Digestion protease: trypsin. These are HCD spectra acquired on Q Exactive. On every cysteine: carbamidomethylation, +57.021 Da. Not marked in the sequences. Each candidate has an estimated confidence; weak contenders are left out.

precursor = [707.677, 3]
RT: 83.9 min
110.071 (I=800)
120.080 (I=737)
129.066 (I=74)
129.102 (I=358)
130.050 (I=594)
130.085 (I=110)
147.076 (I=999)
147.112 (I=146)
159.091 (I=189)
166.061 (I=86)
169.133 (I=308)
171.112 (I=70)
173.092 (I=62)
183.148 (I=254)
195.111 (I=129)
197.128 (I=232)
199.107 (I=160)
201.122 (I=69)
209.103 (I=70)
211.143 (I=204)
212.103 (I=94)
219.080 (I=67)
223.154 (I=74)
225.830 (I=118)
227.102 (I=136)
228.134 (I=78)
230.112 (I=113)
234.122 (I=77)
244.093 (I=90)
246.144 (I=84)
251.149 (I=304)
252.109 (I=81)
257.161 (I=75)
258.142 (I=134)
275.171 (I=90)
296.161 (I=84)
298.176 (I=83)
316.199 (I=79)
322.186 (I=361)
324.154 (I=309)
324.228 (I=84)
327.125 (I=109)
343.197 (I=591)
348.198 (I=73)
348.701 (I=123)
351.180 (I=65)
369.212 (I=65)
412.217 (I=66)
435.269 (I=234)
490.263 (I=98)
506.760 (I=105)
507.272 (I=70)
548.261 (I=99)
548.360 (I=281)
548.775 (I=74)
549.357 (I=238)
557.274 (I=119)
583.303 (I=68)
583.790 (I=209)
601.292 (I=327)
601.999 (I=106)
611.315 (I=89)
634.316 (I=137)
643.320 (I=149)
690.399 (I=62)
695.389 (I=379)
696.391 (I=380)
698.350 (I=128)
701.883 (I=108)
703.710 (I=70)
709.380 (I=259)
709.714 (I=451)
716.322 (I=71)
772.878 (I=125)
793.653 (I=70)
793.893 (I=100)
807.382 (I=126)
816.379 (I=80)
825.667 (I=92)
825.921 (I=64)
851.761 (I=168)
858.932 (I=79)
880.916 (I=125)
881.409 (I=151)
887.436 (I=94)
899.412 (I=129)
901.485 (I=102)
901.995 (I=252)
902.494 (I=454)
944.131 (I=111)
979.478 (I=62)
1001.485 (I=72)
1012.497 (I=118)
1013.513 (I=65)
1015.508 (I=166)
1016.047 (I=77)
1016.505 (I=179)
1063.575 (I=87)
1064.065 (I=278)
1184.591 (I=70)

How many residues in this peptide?
It has 20 residues.

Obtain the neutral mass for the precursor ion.
Applying (m/z − 1.00728) × 3 yields 2120.009 Da.

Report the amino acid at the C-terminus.
It is glutamine (Q).

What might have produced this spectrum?
TPVANQSSNLTATQMSFPVQ (prob. 0.99)

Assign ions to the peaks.
Imm-F 120.080, y1-H2O+ 129.066, y1-NH3+ 130.050, y1+ 147.076, a2+ 171.112, b2+ 199.107, y2-H2O+ 228.134, y2+ 246.144, b3+ 298.176, y3+ 343.197, b4+ 369.212, y4+ 490.263, b6+ 611.315, b7+ 698.350, b9-H2O+ 881.409, b9+ 899.412, b10+ 1012.497, b12+ 1184.591

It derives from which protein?
AT-rich interactive domain-containing protein 2 (ARID2, Q68CP9), residues 653 to 672.

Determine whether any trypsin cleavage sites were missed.
It has none.

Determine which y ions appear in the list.
y1, y2, y3 and y4.